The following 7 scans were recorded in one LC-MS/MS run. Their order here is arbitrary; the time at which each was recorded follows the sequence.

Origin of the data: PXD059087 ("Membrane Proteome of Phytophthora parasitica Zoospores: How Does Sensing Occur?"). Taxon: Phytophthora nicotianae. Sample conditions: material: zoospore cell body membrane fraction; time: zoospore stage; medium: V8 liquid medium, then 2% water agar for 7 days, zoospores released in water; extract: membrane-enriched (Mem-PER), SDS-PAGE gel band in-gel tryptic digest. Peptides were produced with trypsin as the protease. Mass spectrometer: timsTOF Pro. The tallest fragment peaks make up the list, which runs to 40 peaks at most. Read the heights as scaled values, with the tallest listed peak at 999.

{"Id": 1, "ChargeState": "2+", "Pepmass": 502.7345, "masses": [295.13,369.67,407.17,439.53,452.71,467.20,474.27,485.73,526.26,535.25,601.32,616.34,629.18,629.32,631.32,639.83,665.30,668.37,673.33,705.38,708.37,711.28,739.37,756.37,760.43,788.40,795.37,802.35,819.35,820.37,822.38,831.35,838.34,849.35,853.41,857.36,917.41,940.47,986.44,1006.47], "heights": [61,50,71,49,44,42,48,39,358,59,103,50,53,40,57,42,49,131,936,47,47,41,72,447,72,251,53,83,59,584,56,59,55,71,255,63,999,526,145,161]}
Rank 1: SPM[Oxidation]FSYTR - 90%
Peak assignments: 526.26 -> y(4), 673.33 -> y(5), 711.28 -> b(6)-H2O, 756.37 -> y(6)-CH4SO, 802.35 -> y(6)-H2O, 820.37 -> y(6), 917.41 -> y(7)
RT: 13.1 min

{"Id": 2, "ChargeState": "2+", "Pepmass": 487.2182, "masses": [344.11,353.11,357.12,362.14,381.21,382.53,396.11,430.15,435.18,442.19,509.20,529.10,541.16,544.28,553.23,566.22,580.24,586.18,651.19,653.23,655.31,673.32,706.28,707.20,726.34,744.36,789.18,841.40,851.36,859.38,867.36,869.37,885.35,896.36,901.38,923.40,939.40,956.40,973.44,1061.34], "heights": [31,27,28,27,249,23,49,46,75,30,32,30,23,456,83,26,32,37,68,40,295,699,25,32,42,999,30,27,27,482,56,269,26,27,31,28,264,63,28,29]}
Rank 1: NDAEYSFK - 99%
Peak assignments: 381.21 -> y(3), 430.15 -> b(4), 544.28 -> y(4), 655.31 -> y(5)-H2O, 673.32 -> y(5), 726.34 -> y(6)-H2O, 744.36 -> y(6), 859.38 -> y(7)
RT: 11.9 min

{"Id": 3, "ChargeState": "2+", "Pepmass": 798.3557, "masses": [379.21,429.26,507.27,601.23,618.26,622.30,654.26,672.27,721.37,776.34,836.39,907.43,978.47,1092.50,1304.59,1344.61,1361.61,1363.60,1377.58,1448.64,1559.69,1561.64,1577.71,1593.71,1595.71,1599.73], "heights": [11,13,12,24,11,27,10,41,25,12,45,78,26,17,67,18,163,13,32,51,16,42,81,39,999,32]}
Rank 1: FSGPDNAADVDQFGR - 99%
Peak assignments: 379.21 -> y(3), 507.27 -> y(4), 601.23 -> b(6)-NH3, 618.26 -> b(6), 622.30 -> y(5), 672.27 -> b(7)-NH3, 721.37 -> y(6), 836.39 -> y(7), 907.43 -> y(8), 978.47 -> y(9), 1092.50 -> y(10), 1304.59 -> y(12), 1361.61 -> y(13), 1448.64 -> y(14), 1595.71 -> p
RT: 23.8 min

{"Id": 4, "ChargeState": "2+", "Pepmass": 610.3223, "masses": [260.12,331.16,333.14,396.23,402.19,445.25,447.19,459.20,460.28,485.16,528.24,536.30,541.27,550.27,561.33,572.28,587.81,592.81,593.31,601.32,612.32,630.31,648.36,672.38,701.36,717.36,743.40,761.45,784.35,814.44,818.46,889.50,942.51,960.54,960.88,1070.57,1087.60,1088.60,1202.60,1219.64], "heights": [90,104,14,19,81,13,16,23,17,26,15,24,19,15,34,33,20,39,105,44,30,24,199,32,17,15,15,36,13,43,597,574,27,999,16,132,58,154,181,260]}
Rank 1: MQAAGLSTEAIK - 99%
Peak assignments: 402.19 -> b(4), 445.25 -> y(9) 2+, 459.20 -> b(5), 460.28 -> y(4), 561.33 -> y(5), 572.28 -> b(6), 601.32 -> p-H2O 2+, 648.36 -> y(6), 761.45 -> y(7), 818.46 -> y(8), 889.50 -> y(9), 960.54 -> y(10), 1070.57 -> y(11)-H2O, 1088.60 -> y(11), 1219.64 -> p
RT: 18.8 min

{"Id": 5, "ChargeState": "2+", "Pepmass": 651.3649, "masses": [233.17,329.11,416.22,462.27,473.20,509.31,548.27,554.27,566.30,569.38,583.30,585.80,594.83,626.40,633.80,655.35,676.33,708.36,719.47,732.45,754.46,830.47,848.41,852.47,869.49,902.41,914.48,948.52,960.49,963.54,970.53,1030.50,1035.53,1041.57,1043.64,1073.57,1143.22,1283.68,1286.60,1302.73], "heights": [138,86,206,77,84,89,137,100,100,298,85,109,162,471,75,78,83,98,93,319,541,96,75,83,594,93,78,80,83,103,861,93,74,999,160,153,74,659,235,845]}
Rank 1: LFATDQGPILAR - 99%
Peak assignments: 548.27 -> b(5), 569.38 -> y(5), 594.83 -> y(11) 2+, 626.40 -> y(6), 676.33 -> b(6), 754.46 -> y(7), 852.47 -> y(8)-NH3, 869.49 -> y(8), 970.53 -> y(9), 1041.57 -> y(10)
RT: 28.3 min

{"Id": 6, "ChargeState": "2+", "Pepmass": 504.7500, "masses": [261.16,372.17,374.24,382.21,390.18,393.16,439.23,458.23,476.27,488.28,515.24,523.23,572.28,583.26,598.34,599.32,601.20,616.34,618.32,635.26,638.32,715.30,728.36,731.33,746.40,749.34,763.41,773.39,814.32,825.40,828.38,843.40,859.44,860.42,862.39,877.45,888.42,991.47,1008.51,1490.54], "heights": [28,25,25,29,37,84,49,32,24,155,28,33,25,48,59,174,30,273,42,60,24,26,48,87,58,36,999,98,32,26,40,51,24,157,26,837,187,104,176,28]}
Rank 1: MNFQNINK - 99%
Peak assignments: 374.24 -> y(3), 382.21 -> y(6) 2+, 393.16 -> b(3), 439.23 -> y(7) 2+, 488.28 -> y(4), 599.32 -> y(5)-NH3, 616.34 -> y(5), 635.26 -> b(5), 731.33 -> b(6)-NH3, 763.41 -> y(6), 860.42 -> y(7)-NH3, 862.39 -> b(7), 877.45 -> y(7)
RT: 14.3 min

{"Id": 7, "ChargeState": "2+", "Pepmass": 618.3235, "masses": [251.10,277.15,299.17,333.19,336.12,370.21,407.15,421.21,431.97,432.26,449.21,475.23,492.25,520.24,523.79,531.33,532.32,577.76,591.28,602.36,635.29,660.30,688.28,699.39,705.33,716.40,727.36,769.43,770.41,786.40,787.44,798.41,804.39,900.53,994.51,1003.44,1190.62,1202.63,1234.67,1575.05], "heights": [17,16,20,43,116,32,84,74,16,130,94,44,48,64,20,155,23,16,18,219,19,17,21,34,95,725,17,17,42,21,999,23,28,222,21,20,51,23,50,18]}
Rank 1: GDYLANAVVASR - 99%
Peak assignments: 277.15 -> internal-YL, 299.17 -> internal-LAN, 333.19 -> y(3), 336.12 -> b(3), 370.21 -> internal-LANA, 421.21 -> a(4), 432.26 -> y(4), 449.21 -> b(4), 520.24 -> b(5), 523.79 -> y(10)-NH3 2+, 531.33 -> y(5), 602.36 -> y(6), 688.28 -> b(7)-NH3, 699.39 -> y(7)-NH3, 705.33 -> b(7), 716.40 -> y(7), 769.43 -> y(8)-H2O, 770.41 -> y(8)-NH3, 787.44 -> y(8), 804.39 -> b(8), 900.53 -> y(9)
RT: 22.7 min